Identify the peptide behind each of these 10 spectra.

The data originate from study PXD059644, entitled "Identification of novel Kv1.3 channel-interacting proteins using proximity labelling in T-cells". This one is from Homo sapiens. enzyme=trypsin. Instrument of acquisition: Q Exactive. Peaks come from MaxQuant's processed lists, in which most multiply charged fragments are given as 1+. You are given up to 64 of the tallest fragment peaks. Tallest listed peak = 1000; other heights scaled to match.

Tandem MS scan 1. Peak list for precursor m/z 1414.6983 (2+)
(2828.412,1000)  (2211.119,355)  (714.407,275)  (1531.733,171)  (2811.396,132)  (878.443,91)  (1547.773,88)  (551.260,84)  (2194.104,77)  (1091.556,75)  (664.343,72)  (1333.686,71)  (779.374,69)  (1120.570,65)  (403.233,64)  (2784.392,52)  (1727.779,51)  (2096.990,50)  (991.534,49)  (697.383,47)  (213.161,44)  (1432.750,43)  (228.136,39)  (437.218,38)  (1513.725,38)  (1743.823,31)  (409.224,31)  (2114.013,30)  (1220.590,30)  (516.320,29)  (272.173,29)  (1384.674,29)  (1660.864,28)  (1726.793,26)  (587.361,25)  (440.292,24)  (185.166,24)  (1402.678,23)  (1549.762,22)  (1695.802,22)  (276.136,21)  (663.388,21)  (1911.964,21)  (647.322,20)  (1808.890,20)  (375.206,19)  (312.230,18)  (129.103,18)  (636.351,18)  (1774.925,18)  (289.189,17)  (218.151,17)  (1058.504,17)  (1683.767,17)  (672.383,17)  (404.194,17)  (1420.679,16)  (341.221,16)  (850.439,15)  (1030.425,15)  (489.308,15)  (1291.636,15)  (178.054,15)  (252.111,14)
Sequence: VIVQFQPSSVPDEWGTTQDGQTRPR 90%
Modifications: none
Protein match: SEC23-interacting protein (SEC23IP, Q9Y6Y8)
Taxon: Homo sapiens
Order taken from the database: V1-I2, P7-V10, P11-D12, W14-D19, G20-R23, P24-R25
Peak annotations: {"2828.412": "precursor", "714.407": "y6", "1531.733": "y13", "2096.990": "b19-H2O", "697.383": "y6-NH3", "213.161": "b2", "1513.725": "y13-H2O", "1743.823": "y15", "2114.013": "y19", "272.173": "y2", "1384.674": "y12-H2O", "1726.793": "y15-NH3", "587.361": "b5", "440.292": "b4", "185.166": "a2", "1402.678": "y12", "375.206": "int(VQF)", "312.230": "b3", "404.194": "int(QFQ)", "341.221": "int(IVQ)"}

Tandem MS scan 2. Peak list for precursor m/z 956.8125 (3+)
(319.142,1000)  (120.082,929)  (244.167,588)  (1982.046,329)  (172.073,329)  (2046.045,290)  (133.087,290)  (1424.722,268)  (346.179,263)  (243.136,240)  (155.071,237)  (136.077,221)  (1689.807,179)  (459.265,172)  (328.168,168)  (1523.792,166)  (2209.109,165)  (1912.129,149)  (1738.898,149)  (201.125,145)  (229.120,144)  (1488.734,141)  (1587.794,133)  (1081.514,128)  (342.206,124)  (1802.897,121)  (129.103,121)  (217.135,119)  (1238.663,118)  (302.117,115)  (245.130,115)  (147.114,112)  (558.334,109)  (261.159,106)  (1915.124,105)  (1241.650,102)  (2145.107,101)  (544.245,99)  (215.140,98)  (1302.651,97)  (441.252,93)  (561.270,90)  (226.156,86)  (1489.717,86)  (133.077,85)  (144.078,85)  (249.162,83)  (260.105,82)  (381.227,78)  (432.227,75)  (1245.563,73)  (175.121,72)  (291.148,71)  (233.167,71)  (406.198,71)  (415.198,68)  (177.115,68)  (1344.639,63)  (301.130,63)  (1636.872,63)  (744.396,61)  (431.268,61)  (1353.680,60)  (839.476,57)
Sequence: NGFLEVYPFTLVADVNADRNM(+15.99)EIPK 90%
Modifications: oxidation on M21
Protein match: Gamma-interferon-inducible protein 16 (IFI16, Q16666)
Taxon: Homo sapiens
Order taken from the database: N1-G2, P8-L11, A13-D14, V15-I23
Peak annotations: {"319.142": "b3", "120.082": "immonium F", "244.167": "y2", "1982.046": "y18-CH4SO", "172.073": "b2", "2046.045": "y18", "1424.722": "y13-CH4SO", "346.179": "int(PFT)", "243.136": "int(LE)", "136.077": "immonium Y", "459.265": "int(PFTL)", "328.168": "int(PFT-H2O)", "1523.792": "y14-CH4SO", "2209.109": "y19", "201.125": "int(EV-CO)", "229.120": "int(EV)", "1488.734": "y13", "1587.794": "y14", "342.206": "int(LEV)", "129.103": "y1-H2O", "217.135": "int(PF-CO)", "1238.663": "y11-CH4SO", "302.117": "b3-NH3", "245.130": "int(PF)", "147.114": "y1", "558.334": "int(PFTLV)", "261.159": "int(FL)", "2145.107": "y19-CH4SO", "544.245": "b5-NH3", "215.140": "int(TL)", "1302.651": "y11", "561.270": "b5", "226.156": "y2-H2O", "144.078": "a2", "432.227": "b4", "291.148": "a3", "233.167": "int(FL-CO)", "415.198": "b4-NH3", "301.130": "b3-H2O", "1636.872": "y15-CH4SO", "1353.680": "y12-CH4SO", "839.476": "y7-CH4SO"}

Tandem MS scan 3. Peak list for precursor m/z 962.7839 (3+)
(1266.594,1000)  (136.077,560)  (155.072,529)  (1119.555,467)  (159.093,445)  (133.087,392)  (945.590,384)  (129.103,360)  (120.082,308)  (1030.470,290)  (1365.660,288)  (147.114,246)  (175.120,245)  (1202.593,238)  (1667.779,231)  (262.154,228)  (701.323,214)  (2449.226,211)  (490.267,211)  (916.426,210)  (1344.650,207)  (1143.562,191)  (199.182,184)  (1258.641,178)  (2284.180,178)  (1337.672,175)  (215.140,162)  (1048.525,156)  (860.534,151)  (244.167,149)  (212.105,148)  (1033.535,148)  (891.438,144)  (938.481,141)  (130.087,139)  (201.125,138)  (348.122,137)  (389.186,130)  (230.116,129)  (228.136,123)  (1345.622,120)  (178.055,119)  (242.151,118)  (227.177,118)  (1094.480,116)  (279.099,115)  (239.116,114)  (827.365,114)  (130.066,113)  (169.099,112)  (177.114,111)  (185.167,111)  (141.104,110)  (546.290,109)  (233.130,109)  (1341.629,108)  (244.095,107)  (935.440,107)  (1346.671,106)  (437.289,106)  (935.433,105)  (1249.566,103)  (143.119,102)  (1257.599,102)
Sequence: WGDWRPHLAM(+15.99)VLSNLNNNM(+15.99)DVESR 90%
Modifications: oxidation on M10 and oxidation on M19
Protein match: Protein transport protein Sec16A (SEC16A, O15027)
Taxon: Homo sapiens
Order taken from the database: W1-R5, P6-H7, L12-D20, V21-E22
Peak annotations: {"1266.594": "b10", "1119.555": "b9", "159.093": "immonium W", "1030.470": "y9-CH4SO", "1365.660": "b11", "175.120": "y1", "1202.593": "b10-CH4SO", "262.154": "y2", "701.323": "b5", "490.267": "y4", "916.426": "y8-CH4SO", "1337.672": "a11", "1048.525": "b8", "1341.629": "y23-H2O²⁺", "935.433": "b7", "1249.566": "b10-NH3", "1257.599": "y11-CH4SO"}

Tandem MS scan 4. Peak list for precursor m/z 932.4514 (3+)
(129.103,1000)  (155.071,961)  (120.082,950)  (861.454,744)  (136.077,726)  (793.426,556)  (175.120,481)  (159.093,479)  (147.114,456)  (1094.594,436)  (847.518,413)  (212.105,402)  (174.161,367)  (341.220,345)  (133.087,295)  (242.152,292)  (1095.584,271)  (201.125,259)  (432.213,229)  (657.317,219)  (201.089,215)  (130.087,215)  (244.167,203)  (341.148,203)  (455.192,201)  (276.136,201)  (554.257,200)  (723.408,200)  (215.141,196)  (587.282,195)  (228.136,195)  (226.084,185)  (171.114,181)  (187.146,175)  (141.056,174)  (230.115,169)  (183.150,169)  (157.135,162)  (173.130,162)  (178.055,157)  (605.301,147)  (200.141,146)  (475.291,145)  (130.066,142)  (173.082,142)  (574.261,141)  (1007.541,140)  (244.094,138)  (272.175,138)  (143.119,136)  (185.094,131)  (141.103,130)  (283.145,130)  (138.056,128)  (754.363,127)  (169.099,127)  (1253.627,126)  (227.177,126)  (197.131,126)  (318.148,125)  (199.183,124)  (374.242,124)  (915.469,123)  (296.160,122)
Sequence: TSFQQQWQNPNENVSTIGNFTNLK 90%
Modifications: none
Protein match: Retroelement silencing factor 1 (RESF1, Q9HCM1)
Taxon: Homo sapiens
Order taken from the database: T1-V14, S15-I17, G18-F20, N22-L23
Peak annotations: {"129.103": "y1-H2O", "120.082": "immonium F", "793.426": "y7", "159.093": "immonium W", "147.114": "y1", "1094.594": "y10", "130.087": "y1-NH3", "341.148": "int(PNE)", "455.192": "int(NPNE)", "554.257": "int(PNENV)", "475.291": "y4", "574.261": "b5-H2O", "318.148": "b3-H2O", "374.242": "y3"}

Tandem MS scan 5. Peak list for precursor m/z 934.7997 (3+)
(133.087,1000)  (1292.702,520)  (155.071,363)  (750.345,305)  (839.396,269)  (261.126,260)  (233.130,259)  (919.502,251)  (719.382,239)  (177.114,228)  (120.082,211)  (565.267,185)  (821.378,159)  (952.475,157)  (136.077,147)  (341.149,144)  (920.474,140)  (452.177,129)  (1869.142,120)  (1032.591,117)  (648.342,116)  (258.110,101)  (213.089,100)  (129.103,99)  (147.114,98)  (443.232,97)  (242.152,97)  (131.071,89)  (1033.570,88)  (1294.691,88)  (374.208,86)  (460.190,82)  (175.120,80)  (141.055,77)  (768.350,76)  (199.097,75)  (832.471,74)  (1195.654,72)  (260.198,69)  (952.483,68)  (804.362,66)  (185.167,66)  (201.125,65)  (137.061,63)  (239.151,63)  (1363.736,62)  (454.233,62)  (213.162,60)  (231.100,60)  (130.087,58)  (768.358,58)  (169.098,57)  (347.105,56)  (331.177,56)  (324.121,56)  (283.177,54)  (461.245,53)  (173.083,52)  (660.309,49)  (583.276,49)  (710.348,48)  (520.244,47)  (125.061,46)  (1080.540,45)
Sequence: EPENINAALQETEAPYISIAC(+57.02)DLIK 99%
Modifications: carbamidomethylation on C21
Protein match: Reticulon-4 (RTN4, Q9NQC3)
Taxon: Homo sapiens
Order taken from the database: E1-I5, N6-A7, E11-E13, C21-L23
Peak annotations: {"1292.702": "y11", "750.345": "b7-H2O", "839.396": "b8", "919.502": "y8", "719.382": "y6", "565.267": "b5-H2O", "821.378": "b8-H2O", "952.475": "b9", "136.077": "immonium Y", "341.149": "int(PEN)", "452.177": "b4-H2O", "1032.591": "y9", "648.342": "y5", "129.103": "y1-H2O", "147.114": "y1", "374.208": "int(PYI)", "460.190": "int(IAC(+57.02)D)", "768.350": "b7", "832.471": "y7", "1195.654": "y10", "260.198": "y2", "1363.736": "y12", "454.233": "int(PENI)", "130.087": "y1-NH3", "347.105": "int(AC(+57.02)D)", "461.245": "int(PYIS)", "583.276": "b5", "1080.540": "b10"}

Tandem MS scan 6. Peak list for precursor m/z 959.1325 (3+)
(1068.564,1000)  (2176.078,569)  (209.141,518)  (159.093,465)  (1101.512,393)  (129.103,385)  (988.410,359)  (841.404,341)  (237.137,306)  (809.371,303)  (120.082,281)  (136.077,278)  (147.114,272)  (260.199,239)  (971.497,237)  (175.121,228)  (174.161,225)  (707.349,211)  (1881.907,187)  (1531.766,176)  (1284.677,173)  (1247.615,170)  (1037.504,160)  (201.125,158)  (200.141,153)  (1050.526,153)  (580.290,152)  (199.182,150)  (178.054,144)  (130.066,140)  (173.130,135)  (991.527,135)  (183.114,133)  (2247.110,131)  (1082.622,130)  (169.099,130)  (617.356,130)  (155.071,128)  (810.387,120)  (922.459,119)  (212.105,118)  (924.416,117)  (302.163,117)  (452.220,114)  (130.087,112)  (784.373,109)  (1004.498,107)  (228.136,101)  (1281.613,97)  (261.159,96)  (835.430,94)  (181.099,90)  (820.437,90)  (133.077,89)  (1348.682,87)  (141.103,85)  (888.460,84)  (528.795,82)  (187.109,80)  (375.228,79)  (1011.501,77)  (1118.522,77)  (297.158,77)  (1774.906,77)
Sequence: HVM(+15.99)SDSSLDLPTVSGQHPPAADIEDLK 90%
Modifications: oxidation on M3
Protein match: Synergin gamma (SYNRG, Q9UMZ2)
Taxon: Homo sapiens
Order taken from the database: H1-V2, M3-D9, P11-H17, P18-D22, I23-E24
Peak annotations: {"1068.564": "y10", "209.141": "a2", "129.103": "y1-H2O", "988.410": "b9", "237.137": "b2", "147.114": "y1", "260.199": "y2", "617.356": "y5", "924.416": "b9-CH4SO", "452.220": "int(PPAAD)", "130.087": "y1-NH3", "375.228": "y3", "1774.906": "y17"}

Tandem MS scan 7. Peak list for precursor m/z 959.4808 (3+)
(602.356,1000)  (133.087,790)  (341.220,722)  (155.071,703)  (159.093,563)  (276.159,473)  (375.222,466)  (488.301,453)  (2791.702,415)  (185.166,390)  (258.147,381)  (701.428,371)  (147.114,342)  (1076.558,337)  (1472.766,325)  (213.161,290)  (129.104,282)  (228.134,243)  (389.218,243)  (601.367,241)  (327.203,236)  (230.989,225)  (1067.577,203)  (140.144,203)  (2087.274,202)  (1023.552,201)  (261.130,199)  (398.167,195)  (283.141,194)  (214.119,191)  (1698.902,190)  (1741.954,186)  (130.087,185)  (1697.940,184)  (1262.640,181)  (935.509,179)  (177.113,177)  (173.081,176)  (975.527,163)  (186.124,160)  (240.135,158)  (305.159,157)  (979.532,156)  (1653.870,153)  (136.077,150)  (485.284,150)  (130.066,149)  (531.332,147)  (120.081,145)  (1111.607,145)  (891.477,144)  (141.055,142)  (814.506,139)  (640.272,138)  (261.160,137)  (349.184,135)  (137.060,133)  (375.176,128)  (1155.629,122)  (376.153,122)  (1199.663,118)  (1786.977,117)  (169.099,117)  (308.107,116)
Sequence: LVQFLLM(+15.99)NPANDGGQWDM(+15.99)LVNIVEK 99%
Modifications: oxidation on M7 and oxidation on M18
Protein match: Bleomycin hydrolase (BLMH, Q13867)
Taxon: Homo sapiens
Order taken from the database: L1-V2, F4-L5, L6-N8, P9-Q15, D17-M18
Peak annotations: {"602.356": "y5", "341.220": "b3", "159.093": "immonium W", "276.159": "y2", "375.222": "y3", "488.301": "y4", "185.166": "a2", "258.147": "y2-H2O", "701.428": "y6", "147.114": "y1", "1076.558": "y9", "213.161": "b2", "129.104": "y1-H2O", "228.134": "int(VQ)", "389.218": "int(QFL)", "601.367": "b5", "327.203": "int(LVN)", "261.130": "int(LM(+15.99))", "398.167": "int(PAND)", "283.141": "int(NPA)", "214.119": "int(VN)", "130.087": "y1-NH3", "1262.640": "y10", "975.527": "b8", "186.124": "int(VN-CO)", "130.066": "y2-NH3²⁺", "120.081": "immonium F", "814.506": "y7", "261.160": "int(FL)", "376.153": "int(DM(+15.99)L)", "169.099": "int(PA)"}

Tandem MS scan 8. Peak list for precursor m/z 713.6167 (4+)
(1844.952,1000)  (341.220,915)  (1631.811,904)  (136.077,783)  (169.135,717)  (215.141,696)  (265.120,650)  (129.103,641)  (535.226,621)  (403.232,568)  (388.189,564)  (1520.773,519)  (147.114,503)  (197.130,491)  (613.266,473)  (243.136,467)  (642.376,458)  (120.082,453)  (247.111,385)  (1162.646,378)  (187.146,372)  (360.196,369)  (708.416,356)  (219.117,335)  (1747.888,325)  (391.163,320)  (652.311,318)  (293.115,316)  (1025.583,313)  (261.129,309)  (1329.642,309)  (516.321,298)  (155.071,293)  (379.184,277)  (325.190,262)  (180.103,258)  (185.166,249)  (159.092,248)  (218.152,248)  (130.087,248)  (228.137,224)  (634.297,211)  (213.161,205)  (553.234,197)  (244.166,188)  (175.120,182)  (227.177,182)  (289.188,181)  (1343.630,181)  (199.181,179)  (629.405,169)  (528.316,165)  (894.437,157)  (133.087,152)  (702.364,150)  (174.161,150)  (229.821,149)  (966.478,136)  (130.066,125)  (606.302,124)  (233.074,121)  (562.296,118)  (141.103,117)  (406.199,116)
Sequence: EYLM(+15.99)VIEIPVQGWDHGTTHLINAAK 99%
Modifications: oxidation on M4
Protein match: Tumor necrosis factor alpha-induced protein 3 (TNFAIP3, P21580)
Taxon: Homo sapiens
Order taken from the database: E1-Y2, I6-E7, V10-Q11, G12-D14, G16-H19
Peak annotations: {"1844.952": "y17", "341.220": "int(LIN)", "1631.811": "y15-NH3", "136.077": "immonium Y", "169.135": "int(PV-CO)", "215.141": "int(IE-CO)", "265.120": "a2", "129.103": "y1-H2O", "535.226": "b4-H2O", "403.232": "y4", "388.189": "b3-H2O", "1520.773": "y14", "147.114": "y1", "197.130": "int(PV)", "243.136": "int(IE)", "247.111": "int(M(+15.99)V)", "1162.646": "y11", "360.196": "int(LM(+15.99)V)", "219.117": "int(M(+15.99)V-CO)", "1747.888": "y16", "652.311": "b5", "293.115": "b2", "1025.583": "y10", "261.129": "int(LM(+15.99))", "516.321": "y5", "325.190": "int(PVQ)", "185.166": "int(VI-CO)", "159.092": "immonium W", "218.152": "y2", "130.087": "y1-NH3", "228.137": "int(VQ)", "634.297": "b5-H2O", "213.161": "int(VI)", "553.234": "b4", "227.177": "int(LI)", "289.188": "y3", "199.181": "int(LI-CO)", "629.405": "y6", "894.437": "b7", "406.199": "b3"}

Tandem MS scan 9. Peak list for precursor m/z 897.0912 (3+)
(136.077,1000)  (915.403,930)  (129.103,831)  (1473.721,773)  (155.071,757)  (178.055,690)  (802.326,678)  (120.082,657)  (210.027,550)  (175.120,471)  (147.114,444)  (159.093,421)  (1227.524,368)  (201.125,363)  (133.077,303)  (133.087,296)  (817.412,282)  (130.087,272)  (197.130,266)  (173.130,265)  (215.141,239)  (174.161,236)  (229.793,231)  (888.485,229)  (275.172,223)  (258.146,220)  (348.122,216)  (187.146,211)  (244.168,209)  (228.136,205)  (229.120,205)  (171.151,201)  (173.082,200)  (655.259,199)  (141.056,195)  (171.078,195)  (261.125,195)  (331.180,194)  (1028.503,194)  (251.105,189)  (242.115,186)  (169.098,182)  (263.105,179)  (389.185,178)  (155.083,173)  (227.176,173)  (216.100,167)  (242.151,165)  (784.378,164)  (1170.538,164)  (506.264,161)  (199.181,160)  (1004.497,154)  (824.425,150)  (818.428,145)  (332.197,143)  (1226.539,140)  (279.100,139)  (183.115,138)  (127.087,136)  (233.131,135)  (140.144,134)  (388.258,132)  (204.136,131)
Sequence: MGHDVDFLITSPGSTEDEEQLLQK 90%
Modifications: none
Protein match: DNA nucleotidylexotransferase (DNTT, P04053)
Taxon: Homo sapiens
Order taken from the database: M1-D6, T10-S11, P12-L21
Peak annotations: {"915.403": "b8", "129.103": "y1-H2O", "1473.721": "y13", "802.326": "b7", "120.082": "immonium F", "147.114": "y1", "130.087": "y1-NH3", "275.172": "y2", "258.146": "y2-NH3", "655.259": "b6", "1028.503": "b9", "242.115": "int(SPG)", "388.258": "y3"}

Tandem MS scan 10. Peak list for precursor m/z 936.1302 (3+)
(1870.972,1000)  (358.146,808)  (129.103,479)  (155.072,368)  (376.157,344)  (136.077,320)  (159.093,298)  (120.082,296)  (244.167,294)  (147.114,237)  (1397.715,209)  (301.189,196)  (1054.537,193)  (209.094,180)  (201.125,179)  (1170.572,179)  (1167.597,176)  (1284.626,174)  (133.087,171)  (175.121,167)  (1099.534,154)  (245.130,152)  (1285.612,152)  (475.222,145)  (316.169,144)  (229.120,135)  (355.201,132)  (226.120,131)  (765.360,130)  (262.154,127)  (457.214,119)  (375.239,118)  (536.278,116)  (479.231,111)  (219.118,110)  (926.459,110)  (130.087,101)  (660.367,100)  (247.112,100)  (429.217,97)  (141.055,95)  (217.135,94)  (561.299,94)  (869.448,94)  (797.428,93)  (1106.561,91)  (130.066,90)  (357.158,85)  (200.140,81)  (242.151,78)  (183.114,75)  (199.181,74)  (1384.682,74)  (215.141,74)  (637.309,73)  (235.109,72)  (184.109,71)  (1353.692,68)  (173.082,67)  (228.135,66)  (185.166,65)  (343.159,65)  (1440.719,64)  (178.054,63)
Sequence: NKPFAYVSEAASTSWLQEHVADLSR 90%
Modifications: none
Protein match: Zinc transporter 6 (SLC30A6, Q6NXT4)
Taxon: Homo sapiens
Order taken from the database: N1-T13, A21-D22
Peak annotations: {"136.077": "immonium Y", "159.093": "immonium W", "120.082": "immonium F", "1054.537": "y9", "1167.597": "y10", "175.121": "y1", "226.120": "b2-NH3", "262.154": "y2", "375.239": "y3", "479.231": "int(PFAY)", "926.459": "y8", "660.367": "y6", "561.299": "y5", "797.428": "y7", "1353.692": "y11", "1440.719": "y12"}